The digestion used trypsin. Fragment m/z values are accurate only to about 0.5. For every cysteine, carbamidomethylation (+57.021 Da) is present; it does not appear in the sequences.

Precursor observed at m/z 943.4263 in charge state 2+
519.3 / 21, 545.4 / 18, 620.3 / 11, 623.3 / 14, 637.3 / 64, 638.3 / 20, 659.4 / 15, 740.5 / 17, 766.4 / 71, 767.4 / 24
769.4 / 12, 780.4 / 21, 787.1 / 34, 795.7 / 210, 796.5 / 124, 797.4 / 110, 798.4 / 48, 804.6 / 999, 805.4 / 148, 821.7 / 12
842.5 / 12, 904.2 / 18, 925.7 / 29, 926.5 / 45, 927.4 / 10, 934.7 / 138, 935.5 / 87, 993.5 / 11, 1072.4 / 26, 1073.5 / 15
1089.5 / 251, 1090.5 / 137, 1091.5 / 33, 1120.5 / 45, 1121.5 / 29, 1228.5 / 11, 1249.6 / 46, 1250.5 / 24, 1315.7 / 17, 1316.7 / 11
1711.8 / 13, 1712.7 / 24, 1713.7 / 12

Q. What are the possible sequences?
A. YDQFSRPPEENNYAR
Posterior probability: 0.99

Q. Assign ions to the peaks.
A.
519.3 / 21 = ?, 545.4 / 18 = ?, 620.3 / 11 = ?, 623.3 / 14 = ?, 637.3 / 64 = y5, 638.3 / 20 = y5 M+1, 659.4 / 15 = ?, 740.5 / 17 = ?, 766.4 / 71 = y6, 767.4 / 24 = y6 M+1
769.4 / 12 = ?, 780.4 / 21 = b6-NH3, 787.1 / 34 = ?, 795.7 / 210 = ?, 796.5 / 124 = ?, 797.4 / 110 = b6, 798.4 / 48 = b6 M+1, 804.6 / 999 = y13 2+, 805.4 / 148 = ?, 821.7 / 12 = ?
842.5 / 12 = ?, 904.2 / 18 = ?, 925.7 / 29 = ?, 926.5 / 45 = ?, 927.4 / 10 = ?, 934.7 / 138 = precursor-H2O 2+, 935.5 / 87 = ?, 993.5 / 11 = ?, 1072.4 / 26 = y9-NH3, 1073.5 / 15 = y9-NH3 M+1
1089.5 / 251 = y9, 1090.5 / 137 = y9 M+1, 1091.5 / 33 = ?, 1120.5 / 45 = b9, 1121.5 / 29 = b9 M+1, 1228.5 / 11 = ?, 1249.6 / 46 = b10, 1250.5 / 24 = b10 M+1, 1315.7 / 17 = ?, 1316.7 / 11 = ?
1711.8 / 13 = b14, 1712.7 / 24 = ?, 1713.7 / 12 = ?

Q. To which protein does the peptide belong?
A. SH3 domain-containing protein (A0A8W8NMK0), residues 562 to 576 (not unique: other genes encoding it, 2).

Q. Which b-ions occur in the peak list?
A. b6, b9, b10 and b14.

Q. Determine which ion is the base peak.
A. m/z: 804.6 | Ion: y13 2+ | Description: the last 13 residues (QFSRPPEENNYAR), charge 2+

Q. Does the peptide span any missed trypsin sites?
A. No missed cleavages.